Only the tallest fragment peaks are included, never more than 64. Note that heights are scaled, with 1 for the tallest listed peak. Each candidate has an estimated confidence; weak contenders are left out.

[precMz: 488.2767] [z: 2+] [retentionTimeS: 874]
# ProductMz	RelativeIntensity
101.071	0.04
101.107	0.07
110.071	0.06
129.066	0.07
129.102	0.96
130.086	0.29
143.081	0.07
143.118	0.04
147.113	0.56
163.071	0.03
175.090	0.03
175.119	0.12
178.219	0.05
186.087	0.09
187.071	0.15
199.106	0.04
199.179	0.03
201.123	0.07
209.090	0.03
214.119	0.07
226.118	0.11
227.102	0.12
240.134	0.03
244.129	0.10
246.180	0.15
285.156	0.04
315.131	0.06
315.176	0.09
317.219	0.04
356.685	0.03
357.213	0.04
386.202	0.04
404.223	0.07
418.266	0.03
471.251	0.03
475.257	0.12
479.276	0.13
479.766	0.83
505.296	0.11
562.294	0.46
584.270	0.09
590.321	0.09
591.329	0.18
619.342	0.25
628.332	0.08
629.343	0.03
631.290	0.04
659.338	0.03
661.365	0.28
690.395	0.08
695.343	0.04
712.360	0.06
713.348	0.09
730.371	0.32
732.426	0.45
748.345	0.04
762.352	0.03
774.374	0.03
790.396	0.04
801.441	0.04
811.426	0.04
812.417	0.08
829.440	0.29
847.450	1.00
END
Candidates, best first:
1. KDINSTAVK - 99%
Mods: none
Calculated mass: 974.5397 Da
Error: -0.8 ppm
Share of listed intensity explained: 69%
Cleavages seen: 8 of 8
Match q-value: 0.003
Peptide ends: one end was not made by the enzyme
Marked peaks: 101.107 a1; 129.102 y1-H2O; 130.086 y1-NH3; 147.113 y1; 201.123 y4-NH3²⁺; 226.118 b2-H2O; 227.102 b2-NH3; 244.129 b2; 246.180 y2; 317.219 y3; 356.685 b7-H2O²⁺; 357.213 b3; 418.266 y4; 471.251 b4; 479.276 precursor-H2O²⁺; 479.766 precursor-NH3²⁺; 505.296 y5; 619.342 y6; 659.338 b6; 712.360 b7-H2O; 713.348 b7-NH3; 730.371 b7; 732.426 y7; 801.441 a8; 811.426 b8-H2O; 812.417 b8-NH3; 829.440 b8; 847.450 y8

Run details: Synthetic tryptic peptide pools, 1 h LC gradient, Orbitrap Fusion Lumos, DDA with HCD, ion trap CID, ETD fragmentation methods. Precursors were fragmented using HCD. The sample consists of synthetic peptides.